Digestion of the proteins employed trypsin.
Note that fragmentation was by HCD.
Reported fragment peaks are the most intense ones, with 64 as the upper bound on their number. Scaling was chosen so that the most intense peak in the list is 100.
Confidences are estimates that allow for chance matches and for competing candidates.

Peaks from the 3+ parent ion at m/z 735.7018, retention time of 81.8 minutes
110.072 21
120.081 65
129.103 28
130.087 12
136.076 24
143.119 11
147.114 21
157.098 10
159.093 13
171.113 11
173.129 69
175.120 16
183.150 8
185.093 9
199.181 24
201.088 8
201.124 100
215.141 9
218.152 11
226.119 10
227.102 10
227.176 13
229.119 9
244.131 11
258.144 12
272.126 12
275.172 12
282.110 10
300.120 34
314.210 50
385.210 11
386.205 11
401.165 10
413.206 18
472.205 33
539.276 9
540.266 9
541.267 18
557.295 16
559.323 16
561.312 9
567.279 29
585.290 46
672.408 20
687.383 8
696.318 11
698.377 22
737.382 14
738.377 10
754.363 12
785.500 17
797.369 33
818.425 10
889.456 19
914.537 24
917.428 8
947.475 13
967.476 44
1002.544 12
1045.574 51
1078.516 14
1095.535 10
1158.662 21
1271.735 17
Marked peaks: 147.114 = y1 +K, 275.172 = y2 +Q, 567.279 = y4 +YE, 696.318 = y5 +E, 797.369 = y6 +T, 967.476 = y8 +GL, 1095.535 = y9 +Q, 754.363 = y13^2, 272.126 = b3 +N[+0.9840]GV, 401.165 = b4 +E, 472.205 = b5 +A, 585.290 = b6 +L, 698.377 = b7 +I, 129.103 = y1-18, 130.087 = y1-17, 258.144 = y2-17, 386.205 = y3-18, 1078.516 = y9-17, 244.131 = a3, 557.295 = a6, 282.110 = internal-PSD-18, 300.120 = internal-PSD, 413.206 = internal-IPSD, 541.267 = internal-PSDLQ, 136.076 = imm(Y)
Plausible peptides:
#1 N[+0.9840]GVEALIPSDLQGLTEYEQK	95%
Mods: deamidation on N1; Molecular formula: C96H153N23O36; Theoretical neutral mass: 2204.0849 Da; Mass error: -0.6 ppm; Intensity explained: 39%; Bond coverage: 12 of 19; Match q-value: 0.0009; Neutral mass: 2204.084 Da; Residues the ladder does not order: N1-V3, P8-L11, G13-L14, Y17-E18